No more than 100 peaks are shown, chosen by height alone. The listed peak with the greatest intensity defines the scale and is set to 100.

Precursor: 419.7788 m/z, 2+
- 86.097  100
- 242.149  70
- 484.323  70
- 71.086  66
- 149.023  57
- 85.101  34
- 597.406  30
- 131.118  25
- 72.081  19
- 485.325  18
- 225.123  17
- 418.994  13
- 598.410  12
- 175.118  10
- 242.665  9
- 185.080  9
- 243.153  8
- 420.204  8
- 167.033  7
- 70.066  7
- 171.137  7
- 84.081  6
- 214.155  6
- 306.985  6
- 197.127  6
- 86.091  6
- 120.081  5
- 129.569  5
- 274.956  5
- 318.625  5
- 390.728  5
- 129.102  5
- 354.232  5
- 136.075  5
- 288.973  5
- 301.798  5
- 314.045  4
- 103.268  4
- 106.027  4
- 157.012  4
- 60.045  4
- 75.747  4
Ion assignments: 70.066: P immonium, 72.081: V immonium, 86.097: L/I immonium, 175.118: y1, 197.127: PV internal, 214.155: a2, 225.123: b2-NH3, 242.149: b2, 242.665: y4^2+, 243.153: b2 isotope, 484.323: y4, 485.325: y4 isotope, 597.406: y5, 598.410: y5 isotope
Hits:
* LQIPVLR, probable
PTMs: none
Elemental formula: C39H71N11O9
Calculated mass: 837.5436 Da
Share of listed intensity explained: 55%
Cleavages seen: 3 of 6
Protein: non-reducing end alpha-L-arabinofuranosidase (BATR1942_12015, A0ABM5LZJ5)
Organism: Bacillus atrophaeus
Stretches of unproven order: L1-Q2, P4-L6

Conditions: The material is from Bacillus atrophaeus ATCC 9372. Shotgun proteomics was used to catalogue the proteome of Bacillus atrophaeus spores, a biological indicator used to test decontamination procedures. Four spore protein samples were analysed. Recorded for this sample: strain: ATCC 9372; material: spores; extract: SDS-PAGE single band, trypsin digest. The sample was digested using trypsin. Instrument used: Q Exactive HF.